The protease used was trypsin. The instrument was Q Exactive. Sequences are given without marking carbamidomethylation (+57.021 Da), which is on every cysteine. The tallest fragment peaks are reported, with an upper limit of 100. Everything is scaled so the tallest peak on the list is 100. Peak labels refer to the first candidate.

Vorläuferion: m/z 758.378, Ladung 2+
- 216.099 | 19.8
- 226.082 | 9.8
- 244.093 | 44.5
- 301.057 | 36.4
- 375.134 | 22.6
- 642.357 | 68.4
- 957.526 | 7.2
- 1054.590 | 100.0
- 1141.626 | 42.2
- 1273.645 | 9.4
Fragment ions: 642.357 [y5] | 1054.590 [y9] | 1141.626 [y10] | 244.093 [b2] | 375.134 [b3] | 226.082 [b2-H2O] | 216.099 [a2]
Candidate: NEMSPTTIPEIQR
Probability: 0.90
Molecular formula: C63H106N18O23S | Calculated monoisotopic mass: 1514.7399 Da | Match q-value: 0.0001 | Precursor neutral mass: 1514.741 Da | Order taken from the database: N1-E2, P5-I8, P9-R13